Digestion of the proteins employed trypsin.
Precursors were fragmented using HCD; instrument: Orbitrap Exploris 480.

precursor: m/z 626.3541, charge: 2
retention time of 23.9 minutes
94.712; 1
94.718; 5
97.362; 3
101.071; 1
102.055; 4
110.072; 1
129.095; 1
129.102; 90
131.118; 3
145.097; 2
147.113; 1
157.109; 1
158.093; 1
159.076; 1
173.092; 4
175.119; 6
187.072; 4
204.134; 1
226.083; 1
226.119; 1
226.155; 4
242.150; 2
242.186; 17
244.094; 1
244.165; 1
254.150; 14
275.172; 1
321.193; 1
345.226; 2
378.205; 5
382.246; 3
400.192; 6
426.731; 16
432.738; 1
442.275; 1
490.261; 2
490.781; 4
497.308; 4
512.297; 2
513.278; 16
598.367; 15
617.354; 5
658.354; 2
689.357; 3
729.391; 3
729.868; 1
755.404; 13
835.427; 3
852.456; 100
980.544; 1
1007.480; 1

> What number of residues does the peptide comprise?
12 residues.

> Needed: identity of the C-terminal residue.
Residue: arginine (R).

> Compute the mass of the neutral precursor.
The expression (m/z − 1.00728) × 2 evaluates to 1250.694 Da.

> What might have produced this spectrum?
GTLKPPPSEGLR
Assignment confidence: 99%

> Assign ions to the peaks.
102.06 = imm. E, 157.11 = y1-18, 158.09 = y1-17, 159.08 = b2, 175.12 = y1, 187.07 = EG internal, 226.16 = KP internal, 242.19 = LK internal, 244.17 = a3, 254.15 = b3-18, 345.23 = y3, 378.21 = y7^2+, 382.25 = b4-18, 426.73 = y8^2+, 490.78 = y9^2+, 497.31 = b5, 617.35 = precursor-18^2+, 658.35 = y6, 755.40 = y7, 835.43 = y8-17, 852.46 = y8, 980.54 = y9

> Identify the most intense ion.
That's y8 at m/z 852.456, in other words the last 8 residues (PPPSEGLR), charge 1+.